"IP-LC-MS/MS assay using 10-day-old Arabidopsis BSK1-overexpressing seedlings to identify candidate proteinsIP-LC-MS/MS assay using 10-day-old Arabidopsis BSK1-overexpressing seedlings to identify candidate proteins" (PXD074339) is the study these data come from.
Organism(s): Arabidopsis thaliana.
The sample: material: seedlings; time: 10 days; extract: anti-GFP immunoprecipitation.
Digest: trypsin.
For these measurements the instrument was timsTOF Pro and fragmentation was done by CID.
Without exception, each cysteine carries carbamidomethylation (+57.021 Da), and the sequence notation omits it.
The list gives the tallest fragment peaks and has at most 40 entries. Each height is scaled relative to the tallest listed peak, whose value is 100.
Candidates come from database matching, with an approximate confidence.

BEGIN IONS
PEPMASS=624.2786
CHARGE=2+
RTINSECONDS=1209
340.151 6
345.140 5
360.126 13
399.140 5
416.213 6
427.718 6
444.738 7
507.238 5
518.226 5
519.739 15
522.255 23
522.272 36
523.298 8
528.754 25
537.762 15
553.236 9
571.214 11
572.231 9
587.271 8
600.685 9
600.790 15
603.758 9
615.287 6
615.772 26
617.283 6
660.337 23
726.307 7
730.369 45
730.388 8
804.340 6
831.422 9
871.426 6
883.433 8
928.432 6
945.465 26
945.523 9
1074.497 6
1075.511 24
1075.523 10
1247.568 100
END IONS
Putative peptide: [Acetyl]-MEGGTAHYSPR 0.99
Mods: acetylation on the N-terminus
Calculated monoisotopic mass: 1246.5401 Da
Error: +2.1 ppm
Cleavages seen: 6 of 10
Stretches of unproven order: A6-H7, Y8-R11
Matched peaks: {"522.27": "y4", "730.37": "y6", "831.42": "y7", "416.21": "y7 2+", "945.47": "y9", "1074.50": "y10", "537.76": "y10 2+", "360.13": "b3", "871.43": "y8-NH3", "928.43": "y9-NH3", "528.75": "y10-H2O 2+", "399.14": "b4-H2O", "615.29": "precursor-H2O 2+", "615.77": "precursor-NH3 2+", "1247.57": "precursor"}